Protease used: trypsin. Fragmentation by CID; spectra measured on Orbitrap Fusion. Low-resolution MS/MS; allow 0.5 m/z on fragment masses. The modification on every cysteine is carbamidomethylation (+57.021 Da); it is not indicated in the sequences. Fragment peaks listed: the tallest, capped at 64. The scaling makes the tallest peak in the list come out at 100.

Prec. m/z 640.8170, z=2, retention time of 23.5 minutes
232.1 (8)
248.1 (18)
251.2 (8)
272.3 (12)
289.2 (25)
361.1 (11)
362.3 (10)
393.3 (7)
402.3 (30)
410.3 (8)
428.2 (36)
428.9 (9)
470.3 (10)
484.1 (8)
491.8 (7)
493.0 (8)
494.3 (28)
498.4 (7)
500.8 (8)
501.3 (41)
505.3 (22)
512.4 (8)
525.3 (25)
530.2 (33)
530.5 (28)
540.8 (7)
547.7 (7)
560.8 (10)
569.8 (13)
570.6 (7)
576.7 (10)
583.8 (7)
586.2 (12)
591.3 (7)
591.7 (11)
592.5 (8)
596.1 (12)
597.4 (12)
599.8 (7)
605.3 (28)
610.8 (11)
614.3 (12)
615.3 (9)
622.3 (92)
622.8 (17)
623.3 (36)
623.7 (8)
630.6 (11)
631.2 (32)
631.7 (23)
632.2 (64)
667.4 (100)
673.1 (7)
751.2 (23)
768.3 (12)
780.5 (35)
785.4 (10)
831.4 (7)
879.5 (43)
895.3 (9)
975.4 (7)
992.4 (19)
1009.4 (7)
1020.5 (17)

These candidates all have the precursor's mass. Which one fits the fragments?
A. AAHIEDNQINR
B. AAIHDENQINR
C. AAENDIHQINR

Best fit: C
b and y ions matched in the spectrum: 10 for A, 9 for B and 16 for C.

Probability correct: 99%
Assigned peaks: 289.2 [y2], 402.3 [y3], 530.2 [y4], 667.4 [y5], 780.5 [y6], 505.3 [y8++], 569.8 [y9++], 605.3 [y10++], 272.3 [b3], 501.3 [b5], 614.3 [b6], 751.2 [b7], 879.5 [b8], 992.4 [b9], 512.4 [y4-H2O], 484.1 [b5-NH3], 597.4 [b6-NH3], 975.4 [b9-NH3], 632.2 [parent-H2O++]